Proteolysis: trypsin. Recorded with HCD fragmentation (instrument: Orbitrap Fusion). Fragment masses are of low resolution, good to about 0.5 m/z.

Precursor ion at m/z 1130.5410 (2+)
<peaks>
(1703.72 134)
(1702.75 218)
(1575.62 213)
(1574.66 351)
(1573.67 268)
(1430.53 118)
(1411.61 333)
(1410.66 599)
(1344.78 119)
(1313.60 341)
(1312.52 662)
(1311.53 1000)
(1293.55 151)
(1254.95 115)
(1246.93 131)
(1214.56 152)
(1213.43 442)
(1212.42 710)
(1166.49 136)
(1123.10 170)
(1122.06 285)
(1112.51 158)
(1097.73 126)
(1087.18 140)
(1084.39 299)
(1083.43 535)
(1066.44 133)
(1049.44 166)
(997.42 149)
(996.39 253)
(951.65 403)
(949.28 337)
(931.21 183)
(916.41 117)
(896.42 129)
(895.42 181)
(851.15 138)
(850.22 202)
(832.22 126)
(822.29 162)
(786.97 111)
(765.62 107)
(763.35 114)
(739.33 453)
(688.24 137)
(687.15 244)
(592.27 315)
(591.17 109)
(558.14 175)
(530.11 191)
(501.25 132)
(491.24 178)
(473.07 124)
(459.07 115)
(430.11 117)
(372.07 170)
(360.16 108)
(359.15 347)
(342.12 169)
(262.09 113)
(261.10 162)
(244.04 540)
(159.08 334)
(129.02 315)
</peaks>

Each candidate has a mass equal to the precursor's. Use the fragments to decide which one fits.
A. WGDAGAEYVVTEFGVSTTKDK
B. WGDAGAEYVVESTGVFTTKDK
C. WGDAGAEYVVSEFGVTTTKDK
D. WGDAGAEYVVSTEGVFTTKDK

Chosen: B (WGDAGAEYVVESTGVFTTKDK). Per candidate, the matched b and y ions number 18 for A, 22 for B, 20 for C and 20 for D.

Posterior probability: 0.99
Fragment annotation: 129.02 y1-H2O | 244.04 b2 | 359.15 b3 | 360.16 b3 13C | 372.07 y3-H2O | 430.11 b4 | 459.07 a5 | 473.07 y4-H2O | 491.24 y4 | 530.11 a6 | 558.14 b6 | 592.27 y5 | 687.15 b7 | 688.24 b7 13C | 739.33 y6 | 822.29 a8 | 832.22 b8-H2O | 850.22 b8 | 851.15 b8 13C | 895.42 y8 | 896.42 y8 13C | 931.21 b9-H2O | 949.28 b9 | 951.65 y18++ | 996.39 y9 | 997.42 y9 13C | 1066.44 y10-NH3 | 1083.43 y10 | 1084.39 y10 13C | 1212.42 y11 | 1213.43 y11 13C | 1293.55 y12-H2O | 1311.53 y12 | 1312.52 y12 13C | 1410.66 y13 | 1411.61 y13 13C | 1573.67 y14 | 1702.75 y15 | 1703.72 y15 13C